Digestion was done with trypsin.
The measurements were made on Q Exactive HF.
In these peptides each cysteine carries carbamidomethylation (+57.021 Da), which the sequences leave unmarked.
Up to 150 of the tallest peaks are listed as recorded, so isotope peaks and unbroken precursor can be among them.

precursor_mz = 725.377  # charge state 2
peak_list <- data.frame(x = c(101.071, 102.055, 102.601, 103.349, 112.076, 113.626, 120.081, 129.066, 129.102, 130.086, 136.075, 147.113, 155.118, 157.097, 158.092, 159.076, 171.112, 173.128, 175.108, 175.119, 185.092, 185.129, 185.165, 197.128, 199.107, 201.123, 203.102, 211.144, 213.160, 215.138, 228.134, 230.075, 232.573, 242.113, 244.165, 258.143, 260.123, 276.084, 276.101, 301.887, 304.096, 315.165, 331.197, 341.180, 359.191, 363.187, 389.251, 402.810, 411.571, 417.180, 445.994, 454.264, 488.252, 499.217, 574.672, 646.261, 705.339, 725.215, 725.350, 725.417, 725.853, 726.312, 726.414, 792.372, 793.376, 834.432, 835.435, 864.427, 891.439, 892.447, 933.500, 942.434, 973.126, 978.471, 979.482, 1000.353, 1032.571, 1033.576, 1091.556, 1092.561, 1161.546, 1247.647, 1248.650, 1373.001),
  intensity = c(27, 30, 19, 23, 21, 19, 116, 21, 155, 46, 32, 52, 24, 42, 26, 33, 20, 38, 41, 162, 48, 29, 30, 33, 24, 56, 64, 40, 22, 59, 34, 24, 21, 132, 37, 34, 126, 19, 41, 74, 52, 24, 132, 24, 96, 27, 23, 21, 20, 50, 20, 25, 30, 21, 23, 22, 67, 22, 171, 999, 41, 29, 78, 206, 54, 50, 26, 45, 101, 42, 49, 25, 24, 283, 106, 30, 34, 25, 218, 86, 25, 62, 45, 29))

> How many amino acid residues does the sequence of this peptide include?
A total of 15 residues.

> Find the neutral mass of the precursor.
It is 1448.739 Da, since (m/z − 1.00728) × 2 gives that value.

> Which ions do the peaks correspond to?
102.06 → imm. E
129.10 → y1-H2O
130.09 → y1-NH3
147.11 → y1
157.10 → internal-GV
159.08 → internal-TG
171.11 → internal-GL
173.13 → internal-LS-CO
175.11 → a2
185.09 → b2-H2O
185.17 → internal-VL-CO
201.12 → internal-LS
203.10 → b2
213.16 → internal-VL
228.13 → internal-GGL
242.11 → b3-H2O
258.14 → y2-H2O
260.12 → b3
315.17 → internal-SGGL
331.20 → a4
341.18 → b4-H2O
359.19 → b4
363.19 → y3
454.26 → b5-H2O
705.34 → y7
792.37 → y8
793.38 → y8+i
891.44 → y9
892.45 → y9+i
978.47 → y10
979.48 → y10+i
1091.56 → y11
1092.56 → y11+i
1247.65 → y13
1248.65 → y13+i

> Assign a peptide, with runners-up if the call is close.
TTGVLSVSGGLDSEK
Match probability: 99%

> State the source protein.
Protocadherin Fat 4 (Fat4, A0A2B4S1B7), residues 3301 to 3315.